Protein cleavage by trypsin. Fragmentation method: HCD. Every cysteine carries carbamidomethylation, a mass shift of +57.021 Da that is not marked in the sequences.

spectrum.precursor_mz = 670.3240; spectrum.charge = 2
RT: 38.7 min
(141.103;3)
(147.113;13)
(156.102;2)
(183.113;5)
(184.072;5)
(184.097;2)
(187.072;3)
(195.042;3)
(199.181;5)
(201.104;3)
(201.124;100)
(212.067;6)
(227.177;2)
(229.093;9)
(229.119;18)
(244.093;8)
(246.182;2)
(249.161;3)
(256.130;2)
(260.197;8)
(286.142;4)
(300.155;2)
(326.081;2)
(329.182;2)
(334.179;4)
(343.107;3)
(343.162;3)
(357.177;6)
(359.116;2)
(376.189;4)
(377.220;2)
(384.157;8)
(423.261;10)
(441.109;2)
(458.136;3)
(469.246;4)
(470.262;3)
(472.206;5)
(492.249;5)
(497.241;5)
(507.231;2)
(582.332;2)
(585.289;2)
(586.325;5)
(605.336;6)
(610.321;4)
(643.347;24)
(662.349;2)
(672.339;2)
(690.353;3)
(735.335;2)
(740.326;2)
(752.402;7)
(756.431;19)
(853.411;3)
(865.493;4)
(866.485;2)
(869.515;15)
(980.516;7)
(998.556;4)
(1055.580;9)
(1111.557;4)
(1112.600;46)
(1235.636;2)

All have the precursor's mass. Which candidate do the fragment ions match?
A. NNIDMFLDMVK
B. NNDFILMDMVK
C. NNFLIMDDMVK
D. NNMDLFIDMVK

Chosen: D (NNMDLFIDMVK). Per candidate, the matched b and y ions number 8 for A, 6 for B, 6 for C and 10 for D.

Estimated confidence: 0.99
Interpreted peaks:
- y1, 147.113
- b2-NH3, 212.067
- b2, 229.093
- y2, 246.182
- b3-NH3, 343.107
- y3, 377.220
- b4-NH3, 458.136
- y4, 492.249
- y5, 605.336
- y6, 752.402
- y7, 865.493
- y8, 980.516
- y9, 1111.557
Likely co-fragmented peptide: DLGGELLGYYIK/2 at m/z 670.86, with b2 229.119, y2 260.197, b3 286.142, b4 343.162, y3 423.261, b5 472.206, b6 585.289, y4 586.325, y5 643.347, y6 756.431, y7 869.515, y8 998.556, y9 1055.580, y10 1112.600